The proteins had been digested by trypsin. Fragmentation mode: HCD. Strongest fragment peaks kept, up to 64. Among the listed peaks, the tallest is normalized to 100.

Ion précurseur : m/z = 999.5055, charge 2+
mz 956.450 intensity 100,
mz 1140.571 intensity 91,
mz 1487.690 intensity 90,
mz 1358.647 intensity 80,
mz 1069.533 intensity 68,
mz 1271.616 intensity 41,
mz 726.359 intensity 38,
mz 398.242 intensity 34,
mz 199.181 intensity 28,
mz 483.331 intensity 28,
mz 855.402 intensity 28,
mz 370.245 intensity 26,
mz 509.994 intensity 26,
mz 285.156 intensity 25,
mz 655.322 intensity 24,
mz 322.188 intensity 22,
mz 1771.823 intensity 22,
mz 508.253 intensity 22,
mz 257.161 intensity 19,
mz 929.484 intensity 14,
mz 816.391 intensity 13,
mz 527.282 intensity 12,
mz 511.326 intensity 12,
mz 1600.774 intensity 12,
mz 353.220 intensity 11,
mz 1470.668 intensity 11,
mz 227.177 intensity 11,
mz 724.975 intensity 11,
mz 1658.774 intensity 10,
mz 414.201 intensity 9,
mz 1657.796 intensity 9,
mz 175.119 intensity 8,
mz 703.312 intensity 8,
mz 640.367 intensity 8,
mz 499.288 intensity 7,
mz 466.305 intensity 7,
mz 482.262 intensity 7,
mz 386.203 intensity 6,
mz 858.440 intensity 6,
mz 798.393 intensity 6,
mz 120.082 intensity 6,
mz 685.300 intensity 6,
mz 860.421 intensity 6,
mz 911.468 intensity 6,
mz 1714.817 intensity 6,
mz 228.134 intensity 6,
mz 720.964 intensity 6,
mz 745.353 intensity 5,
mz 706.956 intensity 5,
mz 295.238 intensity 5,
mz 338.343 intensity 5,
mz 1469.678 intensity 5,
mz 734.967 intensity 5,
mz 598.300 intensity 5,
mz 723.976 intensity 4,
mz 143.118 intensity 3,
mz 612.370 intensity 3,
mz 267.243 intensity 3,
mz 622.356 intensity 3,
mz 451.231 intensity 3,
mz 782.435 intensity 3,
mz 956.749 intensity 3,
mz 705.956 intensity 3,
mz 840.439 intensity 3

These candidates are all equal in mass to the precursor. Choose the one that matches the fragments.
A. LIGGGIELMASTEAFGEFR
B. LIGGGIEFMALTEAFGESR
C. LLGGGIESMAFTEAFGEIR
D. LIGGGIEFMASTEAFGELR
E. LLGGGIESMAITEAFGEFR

Answer: E
b and y ions matched in the spectrum: 18 for A, 11 for B, 16 for C, 11 for D and 23 for E.

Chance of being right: 99%
Peak assignments:
y8: 956.450
y10: 1140.571
y13: 1487.690
y12: 1358.647
y9: 1069.533
y11: 1271.616
y6: 726.359
b5: 398.242
a2: 199.181
a6: 483.331
y7: 855.402
a5: 370.245
internal LGGG: 285.156
y5: 655.322
y2: 322.188
y17: 1771.823
y4: 508.253
b10: 929.484
b6: 511.326
y14: 1600.774
y13-NH3: 1470.668
b2: 227.177
y15: 1657.796
y1: 175.119
b7: 640.367
b9: 858.440
immonium F: 120.082
b10-H2O: 911.468
y16: 1714.817
internal LGG: 228.134
y13-H2O: 1469.678
a7: 612.370
b7-H2O: 622.356
y3: 451.231
b9-H2O: 840.439